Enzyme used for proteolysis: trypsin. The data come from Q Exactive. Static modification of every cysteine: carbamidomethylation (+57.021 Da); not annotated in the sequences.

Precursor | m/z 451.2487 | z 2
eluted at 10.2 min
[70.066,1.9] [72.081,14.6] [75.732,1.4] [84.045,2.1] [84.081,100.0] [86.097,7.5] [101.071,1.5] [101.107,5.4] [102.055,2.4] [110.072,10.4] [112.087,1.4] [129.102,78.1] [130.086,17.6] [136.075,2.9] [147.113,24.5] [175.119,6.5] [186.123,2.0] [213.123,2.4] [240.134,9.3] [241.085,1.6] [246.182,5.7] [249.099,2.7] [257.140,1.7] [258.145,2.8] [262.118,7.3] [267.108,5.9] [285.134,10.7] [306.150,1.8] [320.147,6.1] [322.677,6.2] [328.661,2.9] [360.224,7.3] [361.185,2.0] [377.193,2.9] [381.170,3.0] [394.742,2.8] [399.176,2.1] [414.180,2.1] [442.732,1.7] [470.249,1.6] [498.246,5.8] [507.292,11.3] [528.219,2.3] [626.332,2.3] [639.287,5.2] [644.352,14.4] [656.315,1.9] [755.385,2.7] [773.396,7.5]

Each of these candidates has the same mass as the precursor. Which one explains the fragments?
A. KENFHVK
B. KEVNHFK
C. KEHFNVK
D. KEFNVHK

Choose C, KEHFNVK.

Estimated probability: 0.99
Fragment assignments:
72.081	imm(V)
84.045	imm(E-H2O)
84.081	imm(K-NH3)
101.107	a1
102.055	imm(E)
110.072	imm(H)
129.102	y1-H2O
130.086	y1-NH3
147.113	y1
240.134	b2-H2O
246.182	y2
258.145	b2
320.147	b5-NH3++
322.677	y5++
328.661	b5++
360.224	y3
361.185	internal-FNV
377.193	b3-H2O
399.176	internal-HFN
414.180	internal-EHF
442.732	precursor-NH3++
498.246	internal-HFNV
507.292	y4
528.219	internal-EHFN
639.287	b5-NH3
644.352	y5
656.315	b5
755.385	b6
773.396	y6